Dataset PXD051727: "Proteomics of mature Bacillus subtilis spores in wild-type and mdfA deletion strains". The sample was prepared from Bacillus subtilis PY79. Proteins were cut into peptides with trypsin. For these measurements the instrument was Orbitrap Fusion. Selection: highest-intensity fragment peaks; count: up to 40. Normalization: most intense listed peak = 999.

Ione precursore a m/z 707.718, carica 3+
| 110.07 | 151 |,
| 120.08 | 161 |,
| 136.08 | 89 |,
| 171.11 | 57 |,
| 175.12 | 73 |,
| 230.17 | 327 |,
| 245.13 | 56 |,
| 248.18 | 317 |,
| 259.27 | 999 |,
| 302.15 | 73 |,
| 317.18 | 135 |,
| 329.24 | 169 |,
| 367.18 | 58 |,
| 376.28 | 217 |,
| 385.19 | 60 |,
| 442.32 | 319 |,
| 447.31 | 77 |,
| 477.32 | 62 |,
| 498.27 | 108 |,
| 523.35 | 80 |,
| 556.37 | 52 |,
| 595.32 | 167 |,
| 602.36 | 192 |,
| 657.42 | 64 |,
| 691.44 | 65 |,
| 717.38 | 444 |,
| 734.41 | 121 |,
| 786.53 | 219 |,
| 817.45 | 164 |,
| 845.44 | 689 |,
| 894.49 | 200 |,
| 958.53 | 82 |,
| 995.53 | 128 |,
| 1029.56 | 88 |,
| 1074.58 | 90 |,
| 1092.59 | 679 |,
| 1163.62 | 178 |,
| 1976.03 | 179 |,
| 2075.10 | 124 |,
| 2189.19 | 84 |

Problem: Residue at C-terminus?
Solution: Arginine, written R.

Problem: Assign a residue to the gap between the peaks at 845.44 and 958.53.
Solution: For a gap of 113.09, the match is leucine or isoleucine (L/I), with residue mass 113.08.

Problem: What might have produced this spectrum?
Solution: (tmt)-VIC(cam)DQIAPTWIFTTAR
Chance of being right: 99%

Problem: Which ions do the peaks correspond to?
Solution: 120.08 [imm F], 175.12 [y1], 230.17 [intact tag], 329.24 [b1], 367.18 [internal-PTW-H2O], 385.19 [internal-PTW], 442.32 [b2], 498.27 [y8++], 595.32 [y5], 602.36 [b3], 717.38 [b4], 817.45 [a5], 845.44 [b5], 894.49 [y7], 958.53 [b6], 995.53 [y8], 1029.56 [b7], 1074.58 [y9-H2O], 1092.59 [y9], 1163.62 [y10]

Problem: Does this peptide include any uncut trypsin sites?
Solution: No missed cleavages.

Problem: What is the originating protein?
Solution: Riboflavin biosynthesis protein RibD (ribD, P17618), residues 231 to 246.

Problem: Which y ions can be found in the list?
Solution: y1, y5, y7, y8, y9 and y10.